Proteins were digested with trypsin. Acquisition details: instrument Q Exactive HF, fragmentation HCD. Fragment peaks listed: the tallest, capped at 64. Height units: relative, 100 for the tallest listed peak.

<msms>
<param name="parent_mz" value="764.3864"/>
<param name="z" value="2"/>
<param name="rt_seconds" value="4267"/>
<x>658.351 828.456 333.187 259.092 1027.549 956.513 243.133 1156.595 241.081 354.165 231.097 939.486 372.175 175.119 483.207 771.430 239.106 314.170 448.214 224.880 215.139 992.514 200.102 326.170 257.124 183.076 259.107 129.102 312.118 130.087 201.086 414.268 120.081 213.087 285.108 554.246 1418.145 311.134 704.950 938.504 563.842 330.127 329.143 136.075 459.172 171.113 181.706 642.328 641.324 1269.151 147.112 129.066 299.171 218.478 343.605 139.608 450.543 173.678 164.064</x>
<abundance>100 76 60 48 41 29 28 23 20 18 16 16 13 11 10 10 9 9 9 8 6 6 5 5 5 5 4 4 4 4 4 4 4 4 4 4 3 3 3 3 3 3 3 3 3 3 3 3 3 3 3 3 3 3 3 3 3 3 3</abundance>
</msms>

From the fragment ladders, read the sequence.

From precursor m/z 764.3864 and charge 2+, the neutral mass comes to 1526.758 Da.

y-ion series, C-terminus onward, starting at 19.018 (water plus a proton):
y1 175.119: +156.101 = R
y3 333.187: +158.068 = a gap that may be A + S, or G + T (this step gives no order)
y4 448.214: +115.027 = D
y6 658.351: +210.137 = a gap that may be L/I + P (this step gives no order)
y7 771.430: +113.079 = L/I
y8 828.456: +57.026 = G
y9 956.513: +128.057 = Q
y10 1027.549: +71.036 = A
y11 1156.595: +129.046 = E
Step from the last y ion to MH+: 371.17 = a gap, left open

b ladder (N-terminus first), start = proton (1.007):
b2 259.092: +258.085 = a gap consistent with E + E
b3 372.175: +113.083 = L/I

These singly charged ions give only part of the sequence: <gap 258.085>LEAQGL<gap 210.137>D<gap 158.068>R. L stands for leucine or isoleucine, which have the same mass.

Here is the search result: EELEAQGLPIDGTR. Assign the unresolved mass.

The gap of 258.085 is EE, calculated 258.085.
The gap of 210.137 is PI, calculated 210.137.
The gap of 158.068 is GT, calculated 158.069.
Peptide mass: 1526.758 Da (calculated).

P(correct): 0.99
Peak identities:
175.119 y1
333.187 y3
448.214 y4
658.351 y6
771.430 y7
828.456 y8
956.513 y9
1027.549 y10
1156.595 y11
259.092 b2
372.175 b3
641.324 y6-17
938.504 y9-18
939.486 y9-17
241.081 b2-18
354.165 b3-18
483.207 b4-18
554.246 b5-18
231.097 a2
171.113 internal-GL
183.076 internal-EA-18
200.102 internal-AQ
201.086 internal-EA
215.139 internal-EL-28
243.133 internal-EL
257.124 internal-AQG
299.171 internal-QGL
311.134 internal-EAQ-18
314.170 internal-LEA
326.170 internal-PID
329.143 internal-EAQ